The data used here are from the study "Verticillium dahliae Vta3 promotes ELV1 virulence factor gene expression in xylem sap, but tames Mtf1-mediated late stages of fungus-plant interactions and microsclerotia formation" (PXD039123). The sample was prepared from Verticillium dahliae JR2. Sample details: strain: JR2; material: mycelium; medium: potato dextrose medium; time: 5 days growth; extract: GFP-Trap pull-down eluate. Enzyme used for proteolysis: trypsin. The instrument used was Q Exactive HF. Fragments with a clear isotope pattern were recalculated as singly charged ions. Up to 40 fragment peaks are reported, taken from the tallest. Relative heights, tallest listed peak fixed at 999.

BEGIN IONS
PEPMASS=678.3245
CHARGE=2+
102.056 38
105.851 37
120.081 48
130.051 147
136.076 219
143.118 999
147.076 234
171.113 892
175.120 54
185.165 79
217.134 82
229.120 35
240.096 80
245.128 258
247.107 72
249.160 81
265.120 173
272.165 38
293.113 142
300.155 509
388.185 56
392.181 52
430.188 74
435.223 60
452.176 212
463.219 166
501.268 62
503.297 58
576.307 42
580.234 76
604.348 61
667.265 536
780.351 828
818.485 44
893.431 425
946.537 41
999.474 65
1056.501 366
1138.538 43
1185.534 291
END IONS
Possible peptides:
1) AVEYILSQPDAQ with a sodium ion in place of a proton (+21.982 Da); the site is not settled (confidence 90%)
Protein match: Acyl carrier protein (BJF96_g8244, A0A2J8DNK9); Location: 124-135; Measured neutral mass: 1354.634 Da
Fragment assignments:
  147.076 y1
  452.176 y4
  580.234 y5
  667.265 y6
  780.351 y7
  893.431 y8
  1056.501 y9
  1185.534 y10
  171.113 b2
  300.155 b3
  463.219 b4
  576.307 b5
  1138.538 b10
  130.051 y1-NH3
  143.118 a2
  435.223 a4
  229.120 int. VE
  265.120 int. EY-CO
  293.113 int. EY
  392.181 int. VEY
  102.056 imm(E)
  136.076 imm(Y)